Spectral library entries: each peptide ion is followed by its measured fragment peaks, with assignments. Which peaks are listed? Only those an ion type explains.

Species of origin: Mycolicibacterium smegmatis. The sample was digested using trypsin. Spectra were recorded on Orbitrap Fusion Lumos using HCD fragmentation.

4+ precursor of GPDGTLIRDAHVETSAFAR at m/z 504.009
175.118 / 9 y1,
185.091 / 4 internal PD-CO,
201.122 / 7 internal VE-CO,
209.103 / 11 internal AH,
213.086 / 9 internal PD,
229.117 / 7 internal VE,
270.107 / 14 b3,
393.223 / 23 y3,
464.259 / 22 y4,
489.752 / 45 b10-H2O²⁺,
544.776 / 43 y10²⁺,
551.291 / 43 y5,
581.973 / 45 y16³⁺,
620.316 / 100 y17³⁺,
652.338 / 88 y6,
736.882 / 9 y13²⁺,
763.371 / 13 y7-H2O,
781.380 / 95 y7,
880.448 / 38 y8
Estimated probability: 99%